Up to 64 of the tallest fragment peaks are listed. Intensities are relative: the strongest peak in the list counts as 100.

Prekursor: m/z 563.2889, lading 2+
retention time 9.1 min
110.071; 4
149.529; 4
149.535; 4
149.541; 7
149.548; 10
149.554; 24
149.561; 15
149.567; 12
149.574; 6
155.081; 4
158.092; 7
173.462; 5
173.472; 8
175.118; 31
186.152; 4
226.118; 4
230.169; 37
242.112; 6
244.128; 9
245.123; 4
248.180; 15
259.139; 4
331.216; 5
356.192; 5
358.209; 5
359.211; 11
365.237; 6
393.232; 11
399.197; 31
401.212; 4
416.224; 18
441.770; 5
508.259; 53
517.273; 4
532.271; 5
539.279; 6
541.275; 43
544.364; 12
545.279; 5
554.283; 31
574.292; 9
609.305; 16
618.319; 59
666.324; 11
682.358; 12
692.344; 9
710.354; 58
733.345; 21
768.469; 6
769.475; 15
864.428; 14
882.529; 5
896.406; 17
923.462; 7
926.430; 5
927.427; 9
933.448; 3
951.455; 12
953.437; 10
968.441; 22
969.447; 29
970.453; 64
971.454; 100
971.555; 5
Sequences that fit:
- (tmt)-YDTTPGSR: very strong, 99%
Mods: a TMT 6/10/11-plex tag on the N-terminus
Molecular formula: C45[13C]4H77N12[15N]O17
Theoretical neutral mass: 1124.5665 Da
Precursor mass error: -2.9 ppm
Intensity explained: 45%
Source protein: Uncharacterized protein (CTHT_0053060, G0SDU8)
Residues: 346-353
Protein's organism: Chaetomium thermophilum
Precursor neutral mass: 1124.563 Da
Peaks accounted for:
110.071; 4 <none>
149.529; 4 <none>
149.535; 4 <none>
149.541; 7 <none>
149.548; 10 <none>
149.554; 24 <none>
149.561; 15 <none>
149.567; 12 <none>
149.574; 6 <none>
155.081; 4 <none>
158.092; 7 <y1-NH3+>
173.462; 5 <none>
173.472; 8 <none>
175.118; 31 <y1+>
186.152; 4 <none>
226.118; 4 <none>
230.169; 37 <cleaved tag>
242.112; 6 <internal PGS>
244.128; 9 <none>
245.123; 4 <y2-NH3+>
248.180; 15 <none>
259.139; 4 <y5++>
331.216; 5 <none>
356.192; 5 <none>
358.209; 5 <none>
359.211; 11 <none>
365.237; 6 <a1+>
393.232; 11 <b1+>
399.197; 31 <y4-NH3+>
401.212; 4 <none>
416.224; 18 <y4+>
441.770; 5 <none>
508.259; 53 <b2+>
517.273; 4 <y5+>
532.271; 5 <none>
539.279; 6 <none>
541.275; 43 <none>
544.364; 12 <none>
545.279; 5 <none>
554.283; 31 <precursor-H2O++>
574.292; 9 <none>
609.305; 16 <b3+>
618.319; 59 <y6+>
666.324; 11 <none>
682.358; 12 <a4+>
692.344; 9 <b4-H2O+>
710.354; 58 <b4+>
733.345; 21 <y7+>
768.469; 6 <none>
769.475; 15 <none>
864.428; 14 <b6+>
882.529; 5 <none>
896.406; 17 <none>
923.462; 7 <a7+>
926.430; 5 <none>
927.427; 9 <none>
933.448; 3 <b7-H2O+>
951.455; 12 <b7+>
953.437; 10 <none>
968.441; 22 <none>
969.447; 29 <none>
970.453; 64 <none>
971.454; 100 <none>
971.555; 5 <none>

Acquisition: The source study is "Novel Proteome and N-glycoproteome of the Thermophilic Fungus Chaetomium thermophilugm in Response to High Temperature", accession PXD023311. Taxonomy: Thermochaetoides thermophila. The sample: strain: CGMCC 3.17990; material: mycelium; medium: CCM medium; time: 3 days growth; temperature: 30, 50 and 55 °C mixed in one TMT set; fraction: 12. The peptides result from digestion with trypsin. For these measurements the instrument was Q Exactive Plus and fragmentation was done by HCD.